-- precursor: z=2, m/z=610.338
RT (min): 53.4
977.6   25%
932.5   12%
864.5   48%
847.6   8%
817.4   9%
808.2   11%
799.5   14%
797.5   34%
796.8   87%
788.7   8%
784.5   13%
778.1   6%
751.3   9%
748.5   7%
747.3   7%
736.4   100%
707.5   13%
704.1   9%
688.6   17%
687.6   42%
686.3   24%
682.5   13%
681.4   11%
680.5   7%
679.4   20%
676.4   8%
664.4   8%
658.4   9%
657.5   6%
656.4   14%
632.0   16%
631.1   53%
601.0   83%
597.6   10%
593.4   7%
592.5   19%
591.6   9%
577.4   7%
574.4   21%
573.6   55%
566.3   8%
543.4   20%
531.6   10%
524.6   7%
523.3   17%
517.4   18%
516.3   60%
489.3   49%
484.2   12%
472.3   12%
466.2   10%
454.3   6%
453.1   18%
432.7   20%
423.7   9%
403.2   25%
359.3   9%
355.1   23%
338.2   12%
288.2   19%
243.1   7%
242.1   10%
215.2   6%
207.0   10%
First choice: EIIQGYIDLR
Probability: 99%
Formula: C55H90N14O17
Monoisotopic mass: 1218.6608 Da
Intensity explained: 48%
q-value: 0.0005
Observed mass: 1218.661 Da
Stretches of unproven order: E1-I2, L9-R10
Peaks accounted for: 736.4 = y6 | 601.0 = prec-H2O 2+ | 516.3 = y4 | 489.3 = y8 2+ | 864.5 = y7 | 403.2 = y3 | 977.6 = y8 | 686.3 = b6-H2O | 679.4 = y5 | 432.7 = y7 2+ | 288.2 = y2 | 517.4 = y4 iso1 | 523.3 = b5-H2O | 799.5 = b7-H2O | 484.2 = b4 | 932.5 = b8 | 338.2 = b3-H2O | 466.2 = b4-H2O | 817.4 = b7 | 847.6 = y7-NH3 | 676.4 = a6 | 243.1 = b2 | 680.5 = y5 iso1 | 215.2 = a2

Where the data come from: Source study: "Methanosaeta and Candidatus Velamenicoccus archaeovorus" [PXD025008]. Recorded for this sample: run type: fraction series; organism: Methanosaeta and Candidatus Velamenicoccus archaeovorus (enrichment culture); material: cells; medium: methanogenic medium with limonene as carbon source; fraction: gel slice 10. The peptides come from proteins digested with trypsin. Fragmentation by CID; spectra measured on LTQ Orbitrap Velos. Fragment masses are of low resolution, good to about 0.5 m/z.